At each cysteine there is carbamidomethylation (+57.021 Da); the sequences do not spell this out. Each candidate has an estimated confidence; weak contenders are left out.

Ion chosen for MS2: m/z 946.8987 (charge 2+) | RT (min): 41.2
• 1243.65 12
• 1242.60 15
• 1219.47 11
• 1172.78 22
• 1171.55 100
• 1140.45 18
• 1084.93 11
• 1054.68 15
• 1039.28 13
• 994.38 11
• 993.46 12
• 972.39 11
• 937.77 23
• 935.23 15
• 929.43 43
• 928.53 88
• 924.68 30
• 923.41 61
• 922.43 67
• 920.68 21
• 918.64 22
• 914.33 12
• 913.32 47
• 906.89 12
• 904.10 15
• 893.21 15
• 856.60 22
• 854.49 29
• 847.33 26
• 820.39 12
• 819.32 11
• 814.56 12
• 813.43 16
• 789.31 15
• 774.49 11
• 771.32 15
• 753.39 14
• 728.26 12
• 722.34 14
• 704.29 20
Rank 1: SCQDCAPGYTRTGSGLY [0.99]
Mods: only the fixed ones
Monoisotopic mass: 1891.7829 Da
Explained intensity: 28%
Ion assignments: 1171.55 (y11); 854.49 (y8); 937.77 (precursor-18^2+); 704.29 (b6-18); 1140.45 (b10); 1242.60 (y12); 753.39 (y7); 722.34 (b6); 1039.28 (b9); 1243.65 (y12 isotope); 819.32 (b7)

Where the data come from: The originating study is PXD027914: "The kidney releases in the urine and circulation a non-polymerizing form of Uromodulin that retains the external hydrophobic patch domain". Sample source (organism): Homo sapiens. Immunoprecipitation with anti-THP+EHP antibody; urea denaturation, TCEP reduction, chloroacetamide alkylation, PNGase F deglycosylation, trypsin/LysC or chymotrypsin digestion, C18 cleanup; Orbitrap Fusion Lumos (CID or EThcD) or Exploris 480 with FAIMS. Sample conditions: method: Orbitrap Fusion Lumos, chymotrypsin digest, CID. Digestion: chymotrypsin. Peptide fragmentation: CID. Fragment m/z values are accurate only to about 0.5.